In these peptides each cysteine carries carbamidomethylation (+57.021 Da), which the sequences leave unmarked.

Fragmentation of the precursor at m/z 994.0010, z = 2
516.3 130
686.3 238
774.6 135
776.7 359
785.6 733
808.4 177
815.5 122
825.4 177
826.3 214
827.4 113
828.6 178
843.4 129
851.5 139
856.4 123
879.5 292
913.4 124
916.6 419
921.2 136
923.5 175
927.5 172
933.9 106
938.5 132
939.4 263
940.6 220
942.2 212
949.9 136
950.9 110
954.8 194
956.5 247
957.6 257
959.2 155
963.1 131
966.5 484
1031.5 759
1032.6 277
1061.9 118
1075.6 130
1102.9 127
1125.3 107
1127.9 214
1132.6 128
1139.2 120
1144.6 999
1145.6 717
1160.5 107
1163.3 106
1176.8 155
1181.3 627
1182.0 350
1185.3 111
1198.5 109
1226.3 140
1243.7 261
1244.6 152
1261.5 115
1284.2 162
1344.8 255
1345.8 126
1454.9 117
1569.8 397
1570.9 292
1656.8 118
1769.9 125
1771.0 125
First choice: DNTSPQTVIDTEGLNAIKA
Probability: 99%
Modified residues: none
Elemental formula: C83H139N23O33
Backbone bonds with an ion: 11 of 18
Protein: L-type lectin-like domain-containing protein C4F6.05c (SPBC4F6.05c, O42707)
Position in protein: 247-265
Protein's organism: Schizosaccharomyces pombe
Observed mass: 1985.987 Da
Order not fixed by the main ion series: D1-N2, T3-S4, P5-Q6, G13-L14, N15-I17, K18-A19
Matched peaks:
1144.6 y11
1031.5 y10
785.6 y15++
1145.6 y11 isotope
916.6 y9
1569.8 y15
1570.9 y15 isotope
879.5 y17++
1032.6 y10 isotope
939.4 b9-NH3
1243.7 y12
1344.8 y13
956.5 b9
686.3 y7
826.3 b8-NH3
825.4 b8-H2O
1244.6 y12 isotope
938.5 b9-H2O
516.3 y5
843.4 b8
1345.8 y13 isotope
1771.0 b17 isotope
1769.9 b17
815.5 y8
1656.8 b16 or y16
827.4 b8-NH3 isotope

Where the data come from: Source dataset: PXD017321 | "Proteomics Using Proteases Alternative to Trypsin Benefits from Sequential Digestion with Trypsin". The biological material was derived from Schizosaccharomyces pombe OY26. Recorded for this sample: strain: oy26; material: whole cell lysate; extract: in-gel digest with AspN. Proteolysis was carried out with Asp-N. The spectra come from LTQ Orbitrap Elite, and fragmentation was by CID. Fragment m/z values are accurate only to about 0.5.